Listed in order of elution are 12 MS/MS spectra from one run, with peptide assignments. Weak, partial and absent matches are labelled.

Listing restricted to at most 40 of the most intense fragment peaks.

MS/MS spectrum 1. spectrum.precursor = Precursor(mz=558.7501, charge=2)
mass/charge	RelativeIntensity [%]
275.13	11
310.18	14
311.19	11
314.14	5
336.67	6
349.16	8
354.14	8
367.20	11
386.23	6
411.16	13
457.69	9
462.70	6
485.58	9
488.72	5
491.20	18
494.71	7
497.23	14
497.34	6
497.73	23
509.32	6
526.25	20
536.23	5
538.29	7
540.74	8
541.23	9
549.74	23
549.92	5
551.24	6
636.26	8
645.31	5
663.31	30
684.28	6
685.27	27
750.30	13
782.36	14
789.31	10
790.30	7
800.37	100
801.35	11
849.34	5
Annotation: no assignments
Possible peptides: none found

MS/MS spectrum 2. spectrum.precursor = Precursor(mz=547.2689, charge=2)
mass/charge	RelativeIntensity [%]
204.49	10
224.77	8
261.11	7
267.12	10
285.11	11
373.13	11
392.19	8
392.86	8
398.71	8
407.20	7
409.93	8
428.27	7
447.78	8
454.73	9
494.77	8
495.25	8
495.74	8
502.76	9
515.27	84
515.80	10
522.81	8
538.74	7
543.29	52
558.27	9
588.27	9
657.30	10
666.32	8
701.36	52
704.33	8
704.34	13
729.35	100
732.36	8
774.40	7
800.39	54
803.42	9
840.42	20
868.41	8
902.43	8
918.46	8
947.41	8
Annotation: 428.27 b3; 543.29 b4; 729.35 b6; 800.39 b7; 947.41 b8; 267.12 y5-H2O 2+; 392.19 b7-NH3 2+; 701.36 a6; 515.27 precursor-CH4SO 2+; 373.13 internal DADA
Possible peptides: {"[Carbamidomethyl]-RLTDADAM[Oxidation]K": "45%"}

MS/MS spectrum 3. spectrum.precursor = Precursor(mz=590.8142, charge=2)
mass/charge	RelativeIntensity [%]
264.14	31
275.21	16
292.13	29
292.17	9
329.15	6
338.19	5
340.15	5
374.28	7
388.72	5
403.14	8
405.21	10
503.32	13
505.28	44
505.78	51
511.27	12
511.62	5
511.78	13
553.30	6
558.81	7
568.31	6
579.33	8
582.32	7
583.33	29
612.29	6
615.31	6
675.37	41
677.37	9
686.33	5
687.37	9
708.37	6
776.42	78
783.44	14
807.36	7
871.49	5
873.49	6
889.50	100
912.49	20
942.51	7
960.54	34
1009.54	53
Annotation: 275.21 y2; 374.28 y3; 503.32 y4; 675.37 y6; 338.19 y6 2+; 776.42 y7; 889.50 y8; 960.54 y9; 292.13 b2; 405.21 b3; 807.36 b7; 871.49 y8-H2O; 264.14 a2
Possible peptides: {"[Carbamidomethyl]-YALTGDEVKK": "85%"}
Theoretical neutral mass: 1179.6136 Da | Intensity explained: 51% | Cleavages seen: 7 of 9 | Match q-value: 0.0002

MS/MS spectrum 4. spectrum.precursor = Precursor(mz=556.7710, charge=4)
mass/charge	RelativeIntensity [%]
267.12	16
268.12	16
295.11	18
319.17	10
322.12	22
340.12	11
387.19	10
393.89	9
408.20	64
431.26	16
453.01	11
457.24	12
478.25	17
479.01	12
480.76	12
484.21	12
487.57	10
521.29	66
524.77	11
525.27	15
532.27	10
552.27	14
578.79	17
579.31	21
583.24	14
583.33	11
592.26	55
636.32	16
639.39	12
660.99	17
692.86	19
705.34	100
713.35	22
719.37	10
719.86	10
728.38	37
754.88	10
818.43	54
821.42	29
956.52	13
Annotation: 639.39 y5; 521.29 y8 2+; 578.79 y9 2+; 636.32 y10 2+; 692.86 y11 2+; 728.38 y12 2+; 821.42 y13 2+; 660.99 y16 3+; 583.24 b6; 592.26 b11 2+; 719.37 y12-H2O 2+; 719.86 y12-NH3 2+; 552.27 precursor-H2O 4+; 322.12 internal SDH-H2O; 340.12 internal SDH
Possible peptides: {"SGVSDHWALDDH[Carbamidomethyl]HALHLTR": "15%", "SGVSDHWALDDHH[Carbamidomethyl]ALHLTR": "15%", "SGVSDHWALDDHHALH[Carbamidomethyl]LTR": "5%"}
Too few site-determining ions to place the modification firmly.

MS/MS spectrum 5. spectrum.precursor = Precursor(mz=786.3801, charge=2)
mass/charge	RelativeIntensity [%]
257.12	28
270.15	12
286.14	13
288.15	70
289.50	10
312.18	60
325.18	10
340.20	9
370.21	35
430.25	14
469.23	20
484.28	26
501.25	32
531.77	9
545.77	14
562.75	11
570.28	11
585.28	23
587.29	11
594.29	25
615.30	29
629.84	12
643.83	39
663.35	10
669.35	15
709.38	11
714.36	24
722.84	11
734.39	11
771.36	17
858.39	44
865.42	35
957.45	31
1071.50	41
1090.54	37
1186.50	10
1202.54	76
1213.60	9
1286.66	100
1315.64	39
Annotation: 312.18 y2; 585.28 y5; 771.36 y6; 858.39 y7; 957.45 y8; 1071.50 y9; 1202.54 y10; 1315.64 y11; 257.12 b2; 370.21 b3; 501.25 b4; 615.30 b5; 714.36 b6
Possible peptides: {"[Carbamidomethyl]-AQIMNVSWSADHR": "70%"}

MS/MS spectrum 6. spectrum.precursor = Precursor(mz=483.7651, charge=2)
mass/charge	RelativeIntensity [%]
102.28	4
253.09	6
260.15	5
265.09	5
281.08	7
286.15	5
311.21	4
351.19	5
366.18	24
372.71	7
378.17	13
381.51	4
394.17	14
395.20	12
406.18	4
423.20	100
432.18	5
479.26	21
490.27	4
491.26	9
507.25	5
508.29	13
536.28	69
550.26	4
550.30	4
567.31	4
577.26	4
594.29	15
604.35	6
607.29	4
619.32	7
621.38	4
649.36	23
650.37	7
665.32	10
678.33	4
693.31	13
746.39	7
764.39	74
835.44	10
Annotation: 423.20 b3; 536.28 b4; 649.36 b5; 764.39 b6; 835.44 b7; 746.39 b6-H2O; 395.20 a3; 508.29 a4; 621.38 a5; 253.09 internal DH; 366.18 internal DHI
Possible peptides: {"[Carbamidomethyl]-IDHILDAL": "60%"}

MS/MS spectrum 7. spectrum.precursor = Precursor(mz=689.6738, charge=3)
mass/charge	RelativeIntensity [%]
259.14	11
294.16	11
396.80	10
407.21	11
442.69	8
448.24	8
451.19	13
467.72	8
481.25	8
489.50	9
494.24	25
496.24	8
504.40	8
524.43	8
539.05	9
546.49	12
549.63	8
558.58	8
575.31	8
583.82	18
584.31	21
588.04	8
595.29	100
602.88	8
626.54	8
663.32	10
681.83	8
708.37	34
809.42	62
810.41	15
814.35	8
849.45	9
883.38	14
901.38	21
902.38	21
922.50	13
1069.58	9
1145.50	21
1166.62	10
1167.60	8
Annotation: 407.21 y3; 494.24 y4; 595.29 y5; 708.37 y6; 809.42 y7; 922.50 y8; 1069.58 y9; 1166.62 y10; 583.82 y10 2+; 294.16 b2; 814.35 b6; 901.38 b7; 451.19 b7 2+; 1145.50 b9; 259.14 y2-NH3; 575.31 y10-NH3 2+; 883.38 b7-H2O
Possible peptides: {"[Carbamidomethyl]-VHYENNSPFLTITSMTR": "50%", "VH[Carbamidomethyl]YENNSPFLTITSMTR": "20%"}
Too few site-determining ions to place the modification firmly.

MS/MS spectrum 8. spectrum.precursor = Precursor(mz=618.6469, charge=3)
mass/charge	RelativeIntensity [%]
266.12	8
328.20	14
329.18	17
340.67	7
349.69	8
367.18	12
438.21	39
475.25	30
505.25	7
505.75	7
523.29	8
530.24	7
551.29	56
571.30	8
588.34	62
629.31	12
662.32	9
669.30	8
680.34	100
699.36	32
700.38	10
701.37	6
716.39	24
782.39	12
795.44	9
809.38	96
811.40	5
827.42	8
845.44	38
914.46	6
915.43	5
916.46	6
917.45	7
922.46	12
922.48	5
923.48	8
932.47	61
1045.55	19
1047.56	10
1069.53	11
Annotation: 475.25 y4; 588.34 y5; 716.39 y6; 845.44 y7; 932.47 y8; 1045.55 y9; 266.12 b2; 367.18 b3; 438.21 b4; 551.29 b5; 680.34 b6; 340.67 b6 2+; 809.38 b7; 922.46 b8; 505.25 b9 2+; 328.20 y3-H2O; 329.18 y3-NH3; 571.30 y5-NH3; 699.36 y6-NH3; 349.69 y6-H2O 2+; 827.42 y7-H2O; 914.46 y8-H2O; 915.43 y8-NH3; 662.32 b6-H2O; 505.75 b9 2+ isotope
Possible peptides: {"[Carbamidomethyl]-HATALEELSEQLEQAK": "60%", "H[Carbamidomethyl]ATALEELSEQLEQAK": "15%"}
Too few site-determining ions to place the modification firmly.

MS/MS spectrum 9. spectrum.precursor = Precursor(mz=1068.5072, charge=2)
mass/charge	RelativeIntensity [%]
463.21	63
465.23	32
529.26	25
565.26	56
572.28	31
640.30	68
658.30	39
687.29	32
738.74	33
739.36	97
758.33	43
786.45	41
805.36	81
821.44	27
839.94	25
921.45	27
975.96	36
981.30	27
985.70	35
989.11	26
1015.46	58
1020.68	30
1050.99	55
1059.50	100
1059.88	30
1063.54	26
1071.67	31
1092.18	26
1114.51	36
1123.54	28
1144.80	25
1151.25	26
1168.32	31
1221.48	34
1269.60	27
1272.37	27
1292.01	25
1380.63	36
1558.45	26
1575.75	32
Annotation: 463.21 y4; 805.36 y8; 658.30 b6; 640.30 b6-H2O; 739.36 b7-H2O; 1059.50 precursor-H2O 2+
Possible peptides: {"[Carbamidomethyl]-IGDDLSVSTWLSDGAVAGC[Carbamidomethyl]R": "40%"}

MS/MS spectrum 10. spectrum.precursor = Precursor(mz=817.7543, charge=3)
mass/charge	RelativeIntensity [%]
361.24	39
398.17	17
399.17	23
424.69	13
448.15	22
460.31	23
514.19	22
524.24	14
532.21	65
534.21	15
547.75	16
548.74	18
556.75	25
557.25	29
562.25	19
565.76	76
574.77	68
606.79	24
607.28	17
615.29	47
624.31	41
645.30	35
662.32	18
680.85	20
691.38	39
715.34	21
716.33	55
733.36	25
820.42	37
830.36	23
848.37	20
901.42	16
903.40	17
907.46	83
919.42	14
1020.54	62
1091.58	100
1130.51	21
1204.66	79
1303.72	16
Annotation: 361.24 y3; 460.31 y4; 691.38 y6; 820.42 y7; 907.46 y8; 1020.54 y9; 1091.58 y10; 1204.66 y11; 1303.72 y12; 662.32 b5; 733.36 b6; 848.37 b7; 919.42 b8; 532.21 b4-NH3; 645.30 b5-NH3; 715.34 b6-H2O; 716.33 b6-NH3; 830.36 b7-H2O; 901.42 b8-H2O; 1130.51 b10-H2O; 448.15 internal SEC[Carbamidomethyl]A
Possible peptides: {"QTFD[Carbamidomethyl]LADAQTVLALSEC[Carbamidomethyl]AVTLK": "25%", "[Carbamidomethyl]-QTFDLADAQTVLALSEC[Carbamidomethyl]AVTLK": "5%"}
Too few site-determining ions to place the modification firmly.

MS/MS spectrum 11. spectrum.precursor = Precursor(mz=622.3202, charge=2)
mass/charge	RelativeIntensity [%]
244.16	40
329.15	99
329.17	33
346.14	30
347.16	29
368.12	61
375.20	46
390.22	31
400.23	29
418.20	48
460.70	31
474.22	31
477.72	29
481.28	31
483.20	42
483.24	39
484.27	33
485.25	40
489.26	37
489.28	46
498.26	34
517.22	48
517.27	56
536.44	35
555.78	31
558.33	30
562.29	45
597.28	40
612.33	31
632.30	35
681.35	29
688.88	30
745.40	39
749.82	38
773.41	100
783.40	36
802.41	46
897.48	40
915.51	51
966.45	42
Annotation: 329.15 y2; 612.33 y5; 418.20 b4; 517.27 b5; 632.30 b6; 915.51 b9; 897.48 b9-H2O; 489.28 a5; 375.20 internal QFV
Possible peptides: {"AAQFVDLLGYF": "50%"}

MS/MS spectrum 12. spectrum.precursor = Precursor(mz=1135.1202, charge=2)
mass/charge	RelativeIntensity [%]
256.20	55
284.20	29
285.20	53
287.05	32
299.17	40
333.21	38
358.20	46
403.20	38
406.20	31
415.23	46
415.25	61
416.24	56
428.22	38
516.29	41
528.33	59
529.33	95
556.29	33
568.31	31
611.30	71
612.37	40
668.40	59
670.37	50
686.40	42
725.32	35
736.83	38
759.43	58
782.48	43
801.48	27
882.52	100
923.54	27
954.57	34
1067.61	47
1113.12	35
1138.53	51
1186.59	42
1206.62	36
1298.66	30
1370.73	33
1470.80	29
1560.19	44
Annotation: 333.21 y3; 611.30 y5; 1298.66 y10; 284.20 b2; 415.23 b3; 528.33 b4; 686.40 b6; 882.52 b8-H2O; 256.20 a2; 403.20 internal MIGT; 428.22 internal LQW
Possible peptides: {"[Carbamidomethyl]-IIMIGTLTALQWFIYDSVK": "40%"}

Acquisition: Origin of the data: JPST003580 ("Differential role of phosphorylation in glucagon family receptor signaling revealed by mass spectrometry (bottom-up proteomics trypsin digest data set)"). Material from Homo sapiens was analysed. The sample: strain: FreeStyle 293-F; material: cells; treatment: vehicle (DMSO); time: 10 min. Cleaved with trypsin.